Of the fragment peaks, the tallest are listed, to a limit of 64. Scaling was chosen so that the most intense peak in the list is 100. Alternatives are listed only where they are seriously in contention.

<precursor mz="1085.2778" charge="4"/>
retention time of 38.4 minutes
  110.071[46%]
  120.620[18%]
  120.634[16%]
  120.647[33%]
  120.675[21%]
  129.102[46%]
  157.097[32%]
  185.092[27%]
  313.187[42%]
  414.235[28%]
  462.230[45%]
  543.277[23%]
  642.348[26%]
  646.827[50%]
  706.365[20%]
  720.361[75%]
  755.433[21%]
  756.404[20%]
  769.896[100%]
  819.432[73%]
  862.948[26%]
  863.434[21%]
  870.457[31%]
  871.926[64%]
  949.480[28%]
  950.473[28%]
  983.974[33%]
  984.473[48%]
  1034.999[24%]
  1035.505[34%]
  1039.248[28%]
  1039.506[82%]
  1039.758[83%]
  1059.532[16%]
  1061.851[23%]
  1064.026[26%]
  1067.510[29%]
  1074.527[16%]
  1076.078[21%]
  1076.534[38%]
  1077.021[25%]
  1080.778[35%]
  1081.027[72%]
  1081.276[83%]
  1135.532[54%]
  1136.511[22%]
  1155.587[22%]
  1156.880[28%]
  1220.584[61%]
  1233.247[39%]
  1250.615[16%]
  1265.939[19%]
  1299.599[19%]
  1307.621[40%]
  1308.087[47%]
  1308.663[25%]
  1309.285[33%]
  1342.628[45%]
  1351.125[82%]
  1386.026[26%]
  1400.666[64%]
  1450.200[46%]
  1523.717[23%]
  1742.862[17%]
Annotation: 769.896 [b14^2], 1039.758 [y37^4 2nd isotope], 1081.276 [prec-NH3^4 isotope], 1351.125 [y24^2], 1039.506 [y37^4 isotope], 720.361 [b13^2], 819.432 [b15^2], 1081.027 [prec-NH3^4], 1400.666 [y25^2], 871.926 [y15^2], 1220.584 [y22^2], 1135.532 [y20^2], 646.827 [b12^2], 984.473 [y17^2 isotope], 110.071 [imm H], 1450.200 [y26^2], 462.230 [y4], 1342.628 [y36^3], 313.187 [b3], 1307.621 [y23^2], 1076.534 [b20-H2O^2], 1080.778 [prec-H2O^4], 983.974 [y17^2], 157.097 [b3^2], 870.457 [b8], 1039.248 [y37^4], 1156.880 [y31^3], 414.235 [b4], 185.092 [b2], 862.948 [b16^2], 642.348 [b6], 1077.021 [b20-NH3^2], 543.277 [b5], 1523.717 [y27^2], 1061.851 [y28^3], 1155.587 [b11], 755.433 [b7], 1265.939 [y34^3], 1742.862 [y15], 1250.615 [y11]
Rank 1: SPKTEVIDGVEHFVVSC(pam)GITSDSHPFFTGKNQFVDTEGR [very likely]
Theoretical neutral mass: 4337.0699 Da; Precursor mass error: +2.8 ppm; Intensity explained: 74%; Bond coverage: 19 of 38; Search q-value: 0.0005; Precursor neutral mass: 4337.082 Da; Residues the ladder does not order: S1-P2, G9-E11, G18-I19, T20-D22, S23-H24, P25-T28, G29-D35, T36-R39

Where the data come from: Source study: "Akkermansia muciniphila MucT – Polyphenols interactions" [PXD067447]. Organism: Akkermansia muciniphila ATCC BAA-835. Experimental condition: strain: MucT (ATCC BAA-835); material: cells; medium: basal medium; treatment: vehicle control; time: 21 h. The proteins underwent trypsin digestion. Spectra from Orbitrap Exploris 480, fragmentation method HCD.